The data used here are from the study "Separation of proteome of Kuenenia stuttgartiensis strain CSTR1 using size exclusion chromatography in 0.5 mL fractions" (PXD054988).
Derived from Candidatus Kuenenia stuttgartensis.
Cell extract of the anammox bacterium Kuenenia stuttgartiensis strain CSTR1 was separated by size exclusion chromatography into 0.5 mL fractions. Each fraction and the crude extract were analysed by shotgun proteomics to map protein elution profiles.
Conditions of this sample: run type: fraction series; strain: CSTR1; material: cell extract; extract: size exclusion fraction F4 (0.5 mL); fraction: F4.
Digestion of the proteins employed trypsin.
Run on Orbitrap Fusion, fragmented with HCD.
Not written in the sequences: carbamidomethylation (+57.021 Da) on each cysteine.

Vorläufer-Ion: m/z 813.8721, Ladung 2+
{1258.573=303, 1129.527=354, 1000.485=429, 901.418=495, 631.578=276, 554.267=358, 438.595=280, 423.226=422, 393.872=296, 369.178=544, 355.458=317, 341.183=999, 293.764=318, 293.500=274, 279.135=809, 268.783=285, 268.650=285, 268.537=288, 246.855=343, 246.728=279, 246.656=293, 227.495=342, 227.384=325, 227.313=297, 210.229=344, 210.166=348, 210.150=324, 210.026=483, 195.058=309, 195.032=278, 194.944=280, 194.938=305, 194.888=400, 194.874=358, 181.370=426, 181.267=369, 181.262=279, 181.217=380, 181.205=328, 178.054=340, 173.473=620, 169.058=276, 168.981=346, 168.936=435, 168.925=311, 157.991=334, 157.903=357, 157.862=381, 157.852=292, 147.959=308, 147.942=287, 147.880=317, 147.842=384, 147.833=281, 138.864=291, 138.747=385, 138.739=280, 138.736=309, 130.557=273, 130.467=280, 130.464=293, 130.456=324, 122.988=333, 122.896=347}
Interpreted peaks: y3 +FEK at 423.23, y4 +M at 554.27, y7 +EAF at 901.42, y8 +V at 1000.49, y9 +E at 1129.53, y10 +E at 1258.57, b4 at 369.18, a4 at 341.18
Sequences that fit:
1. [Gln->pyro-Glu]-QSGIEEVEAFMFEK (good, 90%)
Mods: cyclisation to pyroglutamate on the N-terminus; Molecular formula: C73H107N15O25S; Monoisotopic mass: 1625.7283 Da; Cleavages seen: 6 of 13; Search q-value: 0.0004; From protein: Conserved hypopethical protein (KsCSTR_15790, Q1Q1P4); Species: Kuenenia stuttgartiensis; Precursor neutral mass: 1625.730 Da; Stretches of unproven order: Q1-I4, E8-F10, F12-K14